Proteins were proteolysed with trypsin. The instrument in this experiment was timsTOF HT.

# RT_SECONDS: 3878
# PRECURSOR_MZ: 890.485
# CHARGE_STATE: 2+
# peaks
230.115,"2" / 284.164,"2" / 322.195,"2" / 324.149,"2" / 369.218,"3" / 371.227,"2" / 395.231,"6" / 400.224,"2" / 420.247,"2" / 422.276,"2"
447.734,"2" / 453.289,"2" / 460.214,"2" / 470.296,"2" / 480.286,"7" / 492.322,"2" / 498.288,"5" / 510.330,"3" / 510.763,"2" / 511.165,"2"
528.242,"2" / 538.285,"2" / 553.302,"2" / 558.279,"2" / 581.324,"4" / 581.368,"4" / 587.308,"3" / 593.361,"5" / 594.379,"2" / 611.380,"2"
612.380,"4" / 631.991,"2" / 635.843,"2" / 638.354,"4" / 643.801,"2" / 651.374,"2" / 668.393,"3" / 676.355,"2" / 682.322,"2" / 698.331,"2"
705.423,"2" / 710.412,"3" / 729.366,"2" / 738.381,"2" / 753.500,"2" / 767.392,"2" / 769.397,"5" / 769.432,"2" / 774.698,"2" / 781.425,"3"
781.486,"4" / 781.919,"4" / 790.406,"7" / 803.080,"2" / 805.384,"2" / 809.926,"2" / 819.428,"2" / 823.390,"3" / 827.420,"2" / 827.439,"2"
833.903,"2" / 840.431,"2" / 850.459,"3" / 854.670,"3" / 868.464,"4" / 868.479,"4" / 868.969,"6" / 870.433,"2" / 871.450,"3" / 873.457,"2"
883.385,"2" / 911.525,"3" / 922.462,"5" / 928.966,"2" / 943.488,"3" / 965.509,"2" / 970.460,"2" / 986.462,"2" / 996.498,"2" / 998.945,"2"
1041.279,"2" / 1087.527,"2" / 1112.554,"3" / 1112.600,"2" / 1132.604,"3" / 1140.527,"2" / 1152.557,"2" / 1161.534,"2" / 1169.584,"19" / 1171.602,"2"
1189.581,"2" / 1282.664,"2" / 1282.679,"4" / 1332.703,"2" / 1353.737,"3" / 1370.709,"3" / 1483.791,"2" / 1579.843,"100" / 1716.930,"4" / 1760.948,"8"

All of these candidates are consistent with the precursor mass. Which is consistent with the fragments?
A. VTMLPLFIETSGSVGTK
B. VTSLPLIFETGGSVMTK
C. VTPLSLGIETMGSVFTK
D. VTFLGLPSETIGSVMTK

The answer is C. Compare the matched b and y ions: 1 for A, 5 for B, 13 for C and 2 for D.

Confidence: confident, 99%
Fragment assignments: 371.227 -> internal-LSLG | 395.231 -> y3 | 470.296 -> a5 | 480.286 -> b5-H2O | 498.288 -> b5 | 581.324 -> y5 | 581.368 -> internal-PLSLGI | 593.361 -> b6-H2O | 611.380 -> b6 | 638.354 -> y6 | 668.393 -> b7 | 676.355 -> y13-H2O 2+ | 769.397 -> y7 | 781.425 -> y15-H2O 2+ | 781.486 -> b8 | 781.919 -> y15-NH3 2+ | 870.433 -> y8 | 1112.554 -> y10 | 1152.557 -> y11-NH3 | 1169.584 -> y11 | 1282.664 -> y12 | 1579.843 -> y15